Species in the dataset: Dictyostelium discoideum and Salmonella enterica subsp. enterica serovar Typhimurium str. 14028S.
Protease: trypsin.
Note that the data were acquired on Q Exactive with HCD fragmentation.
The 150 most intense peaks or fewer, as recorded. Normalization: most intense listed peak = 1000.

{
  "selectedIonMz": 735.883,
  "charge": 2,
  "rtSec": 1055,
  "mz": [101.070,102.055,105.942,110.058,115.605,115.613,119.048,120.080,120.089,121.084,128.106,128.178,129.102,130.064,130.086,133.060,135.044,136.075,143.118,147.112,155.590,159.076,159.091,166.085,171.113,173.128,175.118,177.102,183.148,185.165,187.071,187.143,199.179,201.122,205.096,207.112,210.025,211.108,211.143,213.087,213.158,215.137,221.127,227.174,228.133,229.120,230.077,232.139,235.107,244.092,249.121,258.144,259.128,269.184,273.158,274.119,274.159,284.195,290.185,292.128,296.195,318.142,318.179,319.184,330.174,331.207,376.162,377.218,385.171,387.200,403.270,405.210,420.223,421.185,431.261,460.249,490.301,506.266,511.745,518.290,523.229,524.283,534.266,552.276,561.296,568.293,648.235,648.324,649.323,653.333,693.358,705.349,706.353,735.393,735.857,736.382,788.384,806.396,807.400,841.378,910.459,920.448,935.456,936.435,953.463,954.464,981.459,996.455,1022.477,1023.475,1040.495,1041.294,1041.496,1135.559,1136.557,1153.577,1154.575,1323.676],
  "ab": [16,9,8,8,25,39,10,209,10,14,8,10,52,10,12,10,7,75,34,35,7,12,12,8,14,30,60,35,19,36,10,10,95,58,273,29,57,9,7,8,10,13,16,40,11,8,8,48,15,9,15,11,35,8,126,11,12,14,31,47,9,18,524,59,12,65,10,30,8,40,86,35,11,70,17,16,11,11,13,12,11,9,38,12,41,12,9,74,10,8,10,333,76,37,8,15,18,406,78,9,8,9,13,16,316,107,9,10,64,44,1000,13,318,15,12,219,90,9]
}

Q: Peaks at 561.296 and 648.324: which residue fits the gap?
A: A residue mass of 87.032, that of serine (S), matches the observed gap of 87.028.

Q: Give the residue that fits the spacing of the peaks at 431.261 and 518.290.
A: Here the gap is 87.029, a match for serine (S) with its residue mass of 87.032.

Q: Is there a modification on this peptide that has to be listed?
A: No, none to report.

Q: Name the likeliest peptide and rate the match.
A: FGLISFTGSTEVGR (almost certain)

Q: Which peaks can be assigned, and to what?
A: 102.055 [Imm-E]; 120.080 [Imm-F]; 121.084 [Imm-F M+1]; 143.118 [int(GL-28)]; 159.076 [int(TG)]; 171.113 [int(GL)]; 173.128 [int(IS-28)]; 175.118 [y(1)]; 177.102 [a(2)]; 199.179 [int(LI-28)]; 201.122 [int(IS)]; 205.096 [b(2)]; 207.112 [int(SF-28)]; 221.127 [int(FT-28)]; 227.174 [int(LI)]; 232.139 [y(2)]; 235.107 [int(SF)]; 249.121 [int(FT)]; 284.195 [int(GLI)]; 290.185 [a(3)]; 318.179 [b(3)]; 319.184 [b(3) M+1]; 331.207 [y(3)]; 403.270 [a(4)]; 431.261 [b(4)]; 460.249 [y(4)]; 490.301 [a(5)]; 511.745 [y(10)-18^2+]; 518.290 [b(5)]; 561.296 [y(5)]; 568.293 [y(11)-18^2+]; 648.324 [y(6)]; 649.323 [y(6) M+1]; 705.349 [y(7)]; 706.353 [y(7) M+1]; 788.384 [y(8)-18]; 806.396 [y(8)]; 807.400 [y(8) M+1]; 910.459 [b(9)]; 935.456 [y(9)-18]; 936.435 [y(9)-17]; 953.463 [y(9)]; 954.464 [y(9) M+1]; 1022.477 [y(10)-18]; 1023.475 [y(10)-18 M+1]; 1040.495 [y(10)]; 1041.496 [y(10) M+1]; 1135.559 [y(11)-18]; 1136.557 [y(11)-18 M+1]; 1153.577 [y(11)]; 1154.575 [y(11) M+1]; 1323.676 [y(13)]